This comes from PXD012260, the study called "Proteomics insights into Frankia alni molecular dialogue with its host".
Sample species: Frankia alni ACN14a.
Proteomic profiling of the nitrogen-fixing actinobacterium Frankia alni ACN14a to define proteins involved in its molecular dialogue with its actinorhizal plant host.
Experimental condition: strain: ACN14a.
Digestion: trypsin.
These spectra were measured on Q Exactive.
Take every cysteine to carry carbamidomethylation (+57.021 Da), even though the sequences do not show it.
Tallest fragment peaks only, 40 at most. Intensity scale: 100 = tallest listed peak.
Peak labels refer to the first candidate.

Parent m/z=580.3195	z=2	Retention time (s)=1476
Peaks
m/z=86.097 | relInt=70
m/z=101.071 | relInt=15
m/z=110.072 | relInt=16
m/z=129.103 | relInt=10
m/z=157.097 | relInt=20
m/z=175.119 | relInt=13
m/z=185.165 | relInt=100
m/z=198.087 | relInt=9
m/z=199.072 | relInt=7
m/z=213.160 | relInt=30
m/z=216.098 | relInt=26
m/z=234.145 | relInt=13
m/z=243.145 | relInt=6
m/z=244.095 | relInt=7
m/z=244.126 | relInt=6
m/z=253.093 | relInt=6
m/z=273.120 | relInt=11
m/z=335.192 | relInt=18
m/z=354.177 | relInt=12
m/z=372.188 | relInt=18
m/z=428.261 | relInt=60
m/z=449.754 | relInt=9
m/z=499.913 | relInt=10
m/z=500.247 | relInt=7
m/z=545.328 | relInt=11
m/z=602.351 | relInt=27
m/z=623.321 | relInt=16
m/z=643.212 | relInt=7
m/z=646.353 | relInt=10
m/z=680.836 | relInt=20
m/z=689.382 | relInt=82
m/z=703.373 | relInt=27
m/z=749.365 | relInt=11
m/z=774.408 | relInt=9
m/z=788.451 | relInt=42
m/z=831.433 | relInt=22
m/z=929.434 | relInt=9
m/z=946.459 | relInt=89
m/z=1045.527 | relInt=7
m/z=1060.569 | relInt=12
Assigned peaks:
  86.097 imm L/I
  101.071 imm Q
  129.103 a2
  157.097 b2
  234.145 y2
  244.126 b3
  273.120 GSQ internal
  335.192 y3
  354.177 b4-H2O
  372.188 b4
  449.754 y9-H2O++
  545.328 y5
  602.351 y6
  689.382 y7
  788.451 y8
  1060.569 y11
Suggested sequence: VGSQVSGPLTSK 99%
Modified residues: none
Monoisotopic mass: 1158.6245 Da
Bond coverage: 9 of 11
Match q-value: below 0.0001
Source protein: Leucine-binding protein domain-containing protein (FRAAL5631, Q0RE48)
Order not shown by the fragments: P8-L9, S11-K12